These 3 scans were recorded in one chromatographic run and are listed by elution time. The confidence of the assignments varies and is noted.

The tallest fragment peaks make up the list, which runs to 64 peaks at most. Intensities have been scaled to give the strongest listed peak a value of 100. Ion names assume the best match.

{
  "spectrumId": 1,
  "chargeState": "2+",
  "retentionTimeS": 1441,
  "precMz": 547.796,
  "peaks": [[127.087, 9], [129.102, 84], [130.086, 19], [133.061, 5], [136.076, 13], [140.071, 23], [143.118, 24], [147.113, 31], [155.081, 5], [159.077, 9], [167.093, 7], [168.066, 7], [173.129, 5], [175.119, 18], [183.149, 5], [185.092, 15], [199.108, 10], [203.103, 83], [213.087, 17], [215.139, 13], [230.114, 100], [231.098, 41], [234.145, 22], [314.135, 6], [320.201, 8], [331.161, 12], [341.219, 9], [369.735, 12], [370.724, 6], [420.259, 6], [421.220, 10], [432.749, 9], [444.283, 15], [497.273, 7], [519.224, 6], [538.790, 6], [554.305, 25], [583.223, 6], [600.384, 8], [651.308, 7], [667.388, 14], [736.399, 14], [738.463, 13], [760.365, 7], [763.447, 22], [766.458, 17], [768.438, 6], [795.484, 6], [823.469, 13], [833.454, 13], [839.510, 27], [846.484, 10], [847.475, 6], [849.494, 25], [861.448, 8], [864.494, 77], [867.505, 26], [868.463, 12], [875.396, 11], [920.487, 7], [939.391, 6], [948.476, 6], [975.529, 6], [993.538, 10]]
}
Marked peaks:
y1-18: 129.102
a2: 203.103
y7: 864.494
b2: 231.098
y1: 147.113
y2: 234.145
y6: 763.447
y1-17: 130.086
b2-18: 213.087
y4: 444.283
a7: 833.454
imm(Y): 136.076
y7-18: 846.484
y8: 993.538
int TYR: 421.220
y7^2: 432.749
y5: 600.384
b7: 861.448
a8: 920.487
b5: 651.308
y8^2: 497.273
b8: 948.476
y7-17: 847.475
parent-18^2: 538.790
b3-18: 314.135
y8-18: 975.529
Match: TQ[Deamidated]TYRPLSK [confident, 99%]
Chemical formula: C48H79N13O16 | Monoisotopic mass: 1093.5768 Da | Matched intensity: 50% | Protein match: Sorbin and SH3 domain-containing protein 2 (SORBS2, O94875)

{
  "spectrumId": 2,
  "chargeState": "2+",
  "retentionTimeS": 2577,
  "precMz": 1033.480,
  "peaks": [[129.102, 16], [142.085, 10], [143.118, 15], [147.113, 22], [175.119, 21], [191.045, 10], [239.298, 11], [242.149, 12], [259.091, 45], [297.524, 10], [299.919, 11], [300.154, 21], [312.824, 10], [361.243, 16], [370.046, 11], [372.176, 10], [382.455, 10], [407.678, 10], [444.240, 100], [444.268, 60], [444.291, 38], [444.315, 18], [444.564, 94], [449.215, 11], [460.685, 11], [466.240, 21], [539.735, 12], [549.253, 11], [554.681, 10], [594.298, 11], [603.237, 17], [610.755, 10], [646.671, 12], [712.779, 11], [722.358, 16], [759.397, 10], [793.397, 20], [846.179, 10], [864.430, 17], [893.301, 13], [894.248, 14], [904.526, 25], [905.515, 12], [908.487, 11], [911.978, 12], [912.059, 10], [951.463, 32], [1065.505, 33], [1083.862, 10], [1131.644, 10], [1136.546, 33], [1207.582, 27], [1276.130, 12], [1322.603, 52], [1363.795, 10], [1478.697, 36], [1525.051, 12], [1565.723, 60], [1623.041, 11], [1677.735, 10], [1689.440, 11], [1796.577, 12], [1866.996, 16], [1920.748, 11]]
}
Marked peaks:
y15: 1565.723
y12: 1322.603
b2: 259.091
y14: 1478.697
y9: 1065.505
y10: 1136.546
y8: 951.463
y11: 1207.582
y3: 466.240
y1: 175.119
y6: 793.397
y7: 864.430
y5: 722.358
y3-17: 449.215
y4: 594.298
b3: 372.176
Match: EELQSGVDAANSAAQQYQR isolated at M+1 [leaning, 75%]; alternatively EELQ[Deamidated]SGVDAANSAAQQYQR [doubtful, 10%]
Protein match: Ras GTPase-activating-like protein IQGAP1 (IQGAP1, P46940)

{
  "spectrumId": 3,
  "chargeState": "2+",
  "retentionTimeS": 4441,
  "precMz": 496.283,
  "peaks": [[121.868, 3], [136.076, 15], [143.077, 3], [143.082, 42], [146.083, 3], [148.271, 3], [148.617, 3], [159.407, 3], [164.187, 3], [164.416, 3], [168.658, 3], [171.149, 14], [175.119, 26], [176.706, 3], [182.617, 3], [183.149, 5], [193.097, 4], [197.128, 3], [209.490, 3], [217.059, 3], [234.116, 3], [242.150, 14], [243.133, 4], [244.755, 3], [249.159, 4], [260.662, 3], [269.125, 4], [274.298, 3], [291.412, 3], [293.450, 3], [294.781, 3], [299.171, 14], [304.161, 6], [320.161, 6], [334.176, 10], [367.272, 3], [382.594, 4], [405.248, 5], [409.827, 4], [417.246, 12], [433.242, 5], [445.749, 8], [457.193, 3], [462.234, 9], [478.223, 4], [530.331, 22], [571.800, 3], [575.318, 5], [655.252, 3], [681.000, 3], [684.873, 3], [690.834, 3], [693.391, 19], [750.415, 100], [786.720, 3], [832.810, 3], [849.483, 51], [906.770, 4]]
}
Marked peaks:
y6: 750.415
y7: 849.483
b1: 143.082
y1: 175.119
y4: 530.331
y5: 693.391
imm(Y): 136.076
b3: 299.171
b2: 242.150
y3: 417.246
int GYI: 334.176
b4: 462.234
int VGY: 320.161
y2: 304.161
b5: 575.318
int VGYI: 433.242
int IE: 243.133
Match: [Carbamyl]-VVGYIIER [confident, 99%]
Chemical formula: C45H74N12O13 | Monoisotopic mass: 990.5498 Da | Matched intensity: 70% | Protein match: Titin (TTN, Q8WZ42)

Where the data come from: Sample source (organism): Homo sapiens. The sample: clinical group: histologically normal; time: adult; material: heart; extract: basic reversed-phase peptide fractionation; method: basic reversed-phase fractionation, LTQ Orbitrap Elite; fraction: 24. The proteins were cleaved with trypsin. MS2 fragmentation method: HCD.